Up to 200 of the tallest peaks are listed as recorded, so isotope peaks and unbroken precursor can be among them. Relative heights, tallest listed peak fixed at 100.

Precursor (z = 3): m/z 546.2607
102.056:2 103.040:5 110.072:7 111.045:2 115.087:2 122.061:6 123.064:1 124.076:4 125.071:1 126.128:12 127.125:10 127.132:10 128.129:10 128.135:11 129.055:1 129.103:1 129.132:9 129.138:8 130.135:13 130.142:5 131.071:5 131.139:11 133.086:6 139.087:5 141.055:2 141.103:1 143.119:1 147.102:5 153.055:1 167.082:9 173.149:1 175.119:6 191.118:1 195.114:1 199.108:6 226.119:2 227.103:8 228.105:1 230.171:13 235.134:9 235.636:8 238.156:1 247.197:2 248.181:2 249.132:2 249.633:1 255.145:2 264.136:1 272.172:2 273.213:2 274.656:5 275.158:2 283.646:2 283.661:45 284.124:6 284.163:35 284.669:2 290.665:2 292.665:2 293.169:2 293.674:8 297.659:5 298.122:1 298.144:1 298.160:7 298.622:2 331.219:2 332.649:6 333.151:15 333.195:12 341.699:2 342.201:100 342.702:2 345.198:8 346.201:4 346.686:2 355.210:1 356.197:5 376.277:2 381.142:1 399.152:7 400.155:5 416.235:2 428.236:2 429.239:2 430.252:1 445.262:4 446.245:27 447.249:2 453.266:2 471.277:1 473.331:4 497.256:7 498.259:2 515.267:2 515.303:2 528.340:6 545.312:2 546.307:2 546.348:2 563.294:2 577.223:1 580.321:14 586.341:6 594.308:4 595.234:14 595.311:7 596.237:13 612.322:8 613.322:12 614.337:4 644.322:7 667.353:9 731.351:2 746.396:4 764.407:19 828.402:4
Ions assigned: 175.119 is y1 +R | 272.172 is y2 +P | 644.322 is y5 +PQM(+15.99) | 731.351 is y6 +S | 828.402 is y7 +P | 331.219 is b1 +(+229.16)-T | 446.245 is b2 +D | 255.145 is y2-NH3 | 355.210 is y3-CH4SO | 580.321 is y5-CH4SO | 667.353 is y6-CH4SO | 764.407 is y7-CH4SO | 428.236 is b2-H2O | 614.337 is b4-H3PO4 | 230.171 is whole tag | 126.128 is reporter | 127.125 is reporter | 127.132 is reporter | 128.129 is reporter | 128.135 is reporter | 129.132 is reporter | 129.138 is reporter | 130.135 is reporter | 130.142 is reporter | 131.139 is reporter | 447.249 is b2 isotope
Peptide matches:
1. (+229.16)-TDVS(+79.97)PPSPQM(+15.99)PR 0.90
PTMs: a TMT 6/10/11-plex tag on the N-terminus, phosphorylation on S4 and oxidation on M10
Formula: C63[13C]4H111N17[15N]O25PS
Monoisotopic mass: 1635.7531 Da
Precursor mass error: +4.4 ppm
Matched intensity: 29%
Bonds covered: 7 of 11
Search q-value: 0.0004
Protein: Calmodulin-regulated spectrin-associated protein 1 (Camsap1, A2AHC3)
Neutral mass: 1635.760 Da
Order not fixed by the main ion series: V3-P5, P8-M10

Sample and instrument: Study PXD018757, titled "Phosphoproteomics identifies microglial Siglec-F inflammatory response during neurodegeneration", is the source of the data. The sample was taken from Mus musculus. The sample: method: TMT labelled, phosphopeptide enrichment, LC-MS/MS. Protein digestion was performed with trypsin. Fragmented by HCD.